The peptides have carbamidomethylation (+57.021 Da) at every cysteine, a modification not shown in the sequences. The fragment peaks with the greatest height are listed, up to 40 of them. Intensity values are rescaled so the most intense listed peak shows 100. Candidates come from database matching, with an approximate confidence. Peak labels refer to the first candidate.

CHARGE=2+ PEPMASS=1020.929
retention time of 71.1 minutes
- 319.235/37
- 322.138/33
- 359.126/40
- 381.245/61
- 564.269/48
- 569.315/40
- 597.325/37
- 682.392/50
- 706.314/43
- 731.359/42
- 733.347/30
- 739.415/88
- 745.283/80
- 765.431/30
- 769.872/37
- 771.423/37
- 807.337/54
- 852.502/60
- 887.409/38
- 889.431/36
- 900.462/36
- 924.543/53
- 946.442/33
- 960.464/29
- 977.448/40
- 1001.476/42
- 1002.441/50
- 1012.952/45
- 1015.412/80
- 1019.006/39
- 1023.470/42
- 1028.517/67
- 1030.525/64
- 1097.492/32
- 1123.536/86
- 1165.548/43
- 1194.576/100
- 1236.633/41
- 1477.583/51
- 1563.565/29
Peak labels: y7+ = 1015.412; y11+ = 1477.583; b5+ = 564.269; b3+ = 322.138
ID: SSFIEFDEASFCEWMR, toss-up, 60%; else another sequence or form, toss-up, 40%
Observed mass: 2039.843 Da

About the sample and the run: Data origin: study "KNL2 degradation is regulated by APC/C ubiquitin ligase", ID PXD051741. Sample from Arabidopsis thaliana. The sample: extract: IgG bead affinity purification, in-gel tryptic digest. Proteins were cut into peptides with trypsin. Instrument = maXis.